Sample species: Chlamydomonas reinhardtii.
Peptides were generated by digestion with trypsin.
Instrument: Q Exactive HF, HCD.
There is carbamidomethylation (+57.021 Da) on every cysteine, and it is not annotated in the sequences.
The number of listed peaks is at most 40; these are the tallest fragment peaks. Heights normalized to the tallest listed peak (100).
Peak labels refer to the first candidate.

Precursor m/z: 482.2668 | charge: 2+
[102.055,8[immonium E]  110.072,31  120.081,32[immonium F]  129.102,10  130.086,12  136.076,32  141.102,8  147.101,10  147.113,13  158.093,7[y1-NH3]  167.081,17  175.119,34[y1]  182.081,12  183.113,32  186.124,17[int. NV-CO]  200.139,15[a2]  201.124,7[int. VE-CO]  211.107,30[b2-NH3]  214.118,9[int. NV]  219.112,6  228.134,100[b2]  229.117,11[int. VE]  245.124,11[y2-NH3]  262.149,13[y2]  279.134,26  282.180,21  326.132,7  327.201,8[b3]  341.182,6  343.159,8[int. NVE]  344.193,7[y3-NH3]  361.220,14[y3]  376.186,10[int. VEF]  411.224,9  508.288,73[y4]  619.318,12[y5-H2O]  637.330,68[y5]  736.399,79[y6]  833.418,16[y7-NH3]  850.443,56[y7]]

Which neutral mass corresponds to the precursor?
From (m/z − 1.00728) × 2 we get 962.519 Da.

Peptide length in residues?
A total of 8 residues.

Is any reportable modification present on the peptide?
The answer is no.

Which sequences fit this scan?
INVEFVSR
Confidence: secure, 99%

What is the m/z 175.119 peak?
What appears at m/z 175.119 is y1, namely the last residue (R), charge 1+.

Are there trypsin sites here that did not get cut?
No missed sites.